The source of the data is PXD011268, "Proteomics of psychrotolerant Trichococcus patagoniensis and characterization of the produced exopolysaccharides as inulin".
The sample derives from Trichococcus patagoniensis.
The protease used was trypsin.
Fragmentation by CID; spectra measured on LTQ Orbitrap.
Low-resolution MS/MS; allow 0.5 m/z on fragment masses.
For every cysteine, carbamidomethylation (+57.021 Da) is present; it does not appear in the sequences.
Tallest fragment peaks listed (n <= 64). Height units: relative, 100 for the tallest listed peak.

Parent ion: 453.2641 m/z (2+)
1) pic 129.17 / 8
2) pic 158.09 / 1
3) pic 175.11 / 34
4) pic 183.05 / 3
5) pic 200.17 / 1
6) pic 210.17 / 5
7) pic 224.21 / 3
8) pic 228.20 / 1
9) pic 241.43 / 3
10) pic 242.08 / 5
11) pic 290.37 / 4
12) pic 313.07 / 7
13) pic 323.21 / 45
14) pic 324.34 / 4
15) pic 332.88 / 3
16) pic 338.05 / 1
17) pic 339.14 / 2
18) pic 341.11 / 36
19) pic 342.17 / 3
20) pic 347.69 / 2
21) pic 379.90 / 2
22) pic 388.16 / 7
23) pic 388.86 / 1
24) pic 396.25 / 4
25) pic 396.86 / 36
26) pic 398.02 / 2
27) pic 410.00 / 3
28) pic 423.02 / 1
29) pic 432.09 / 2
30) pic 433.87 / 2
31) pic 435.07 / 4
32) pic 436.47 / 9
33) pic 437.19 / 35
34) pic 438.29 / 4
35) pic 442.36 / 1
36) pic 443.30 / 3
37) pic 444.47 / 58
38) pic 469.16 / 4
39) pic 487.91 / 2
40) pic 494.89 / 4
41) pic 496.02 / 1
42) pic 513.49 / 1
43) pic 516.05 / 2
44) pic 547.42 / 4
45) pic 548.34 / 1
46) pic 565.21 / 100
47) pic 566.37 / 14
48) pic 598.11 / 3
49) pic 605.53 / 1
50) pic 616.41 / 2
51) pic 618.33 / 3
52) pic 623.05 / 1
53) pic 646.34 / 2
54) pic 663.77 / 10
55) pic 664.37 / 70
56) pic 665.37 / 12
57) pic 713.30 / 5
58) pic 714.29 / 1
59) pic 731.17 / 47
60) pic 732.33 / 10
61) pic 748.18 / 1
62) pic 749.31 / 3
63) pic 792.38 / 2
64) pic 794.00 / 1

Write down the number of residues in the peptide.
The peptide is 7 residues long.

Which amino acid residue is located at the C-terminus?
That is arginine (R).

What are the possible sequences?
1. [Acetyl]-AKVKFDR 99%

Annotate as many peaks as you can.
  175.11 y1
  224.21 b2-H2O
  242.08 b2
  313.07 a3
  323.21 b3-H2O
  341.11 b3
  396.86 y6²⁺
  437.19 y3
  438.29 y3 13C
  444.47 precursor-H2O²⁺
  469.16 b4
  565.21 y4
  566.37 y4 13C
  664.37 y5
  665.37 y5 13C
  713.30 b6-H2O
  731.17 b6
  732.33 b6 13C
  792.38 y6

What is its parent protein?
Elongation factor Tu (tuf, A0A2T5IP87), residues 2 to 8.